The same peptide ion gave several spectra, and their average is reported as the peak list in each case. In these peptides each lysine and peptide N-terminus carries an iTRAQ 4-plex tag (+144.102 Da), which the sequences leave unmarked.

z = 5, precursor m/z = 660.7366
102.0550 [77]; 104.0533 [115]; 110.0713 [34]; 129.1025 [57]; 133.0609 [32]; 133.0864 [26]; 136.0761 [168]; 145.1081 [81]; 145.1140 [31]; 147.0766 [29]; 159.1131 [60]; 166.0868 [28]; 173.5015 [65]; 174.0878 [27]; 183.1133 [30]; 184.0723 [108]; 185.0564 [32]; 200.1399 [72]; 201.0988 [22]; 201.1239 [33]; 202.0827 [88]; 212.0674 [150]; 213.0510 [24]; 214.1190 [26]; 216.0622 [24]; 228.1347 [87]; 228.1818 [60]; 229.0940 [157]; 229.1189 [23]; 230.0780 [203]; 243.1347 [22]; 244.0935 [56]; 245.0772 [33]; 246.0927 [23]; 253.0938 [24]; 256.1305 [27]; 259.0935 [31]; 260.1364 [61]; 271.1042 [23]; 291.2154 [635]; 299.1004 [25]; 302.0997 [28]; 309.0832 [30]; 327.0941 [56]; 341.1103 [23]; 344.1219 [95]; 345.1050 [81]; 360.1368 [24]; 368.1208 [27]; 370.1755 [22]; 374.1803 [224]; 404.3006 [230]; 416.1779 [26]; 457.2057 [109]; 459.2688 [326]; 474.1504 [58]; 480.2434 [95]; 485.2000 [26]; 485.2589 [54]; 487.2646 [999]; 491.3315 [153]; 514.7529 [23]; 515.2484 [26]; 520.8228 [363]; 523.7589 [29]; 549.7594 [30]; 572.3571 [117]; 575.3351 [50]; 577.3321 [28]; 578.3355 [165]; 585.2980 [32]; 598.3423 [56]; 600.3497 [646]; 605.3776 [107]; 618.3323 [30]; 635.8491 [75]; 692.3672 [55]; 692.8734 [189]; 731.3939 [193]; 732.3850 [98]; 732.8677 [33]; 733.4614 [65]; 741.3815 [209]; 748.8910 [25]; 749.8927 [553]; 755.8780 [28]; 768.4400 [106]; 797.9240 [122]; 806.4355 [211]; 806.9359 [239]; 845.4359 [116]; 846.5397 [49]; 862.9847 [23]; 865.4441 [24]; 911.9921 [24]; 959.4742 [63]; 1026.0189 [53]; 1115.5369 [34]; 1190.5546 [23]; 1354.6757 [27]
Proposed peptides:
  DNLIMNNSSVNDNLLNNDDKYNSLK | 0.99
Mods: only the fixed ones
Chemical formula: C130[13C]9H227N38[15N]3O49S
Monoisotopic mass: 3298.6465 Da
Intensity explained: 79%
Backbone bonds with an ion: 19 of 24
Residues whose order the peaks leave open: S8-N13
Matched peaks:
mz,ion
291.22,y1
404.30,y2
491.33,y3
605.38,y4
768.44,y5
520.82,y6++
578.34,y7++
635.85,y8++
692.87,y9++
749.89,y10++
806.44,y11++
862.98,y12++
260.14,b1
374.18,b2
487.26,b3
600.35,b4
731.39,b5
845.44,b6
959.47,b7
741.38,y10-NH3++
797.92,y11-NH3++
1026.02,y15-NH3++
1115.54,b9-H2O
459.27,a3
572.36,a4
174.09,int NS-CO
183.11,int SL-H2O
184.07,int NS-H2O
200.14,int NL-CO
201.10,int NN-CO
201.12,int SL
202.08,int NS
214.12,int VN
228.13,int NL
229.09,int NN
230.08,int ND
246.09,int MN
344.12,int NDN
345.11,int NDD
360.14,int MNN
416.18,int SVND
457.21,int NDNL
104.05,Imm-M
136.08,Imm-Y
145.11,whole tag
732.39,b5 13C
806.94,y11++ 13C

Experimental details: Sample from Plasmodium falciparum. Fragmentation mode: HCD.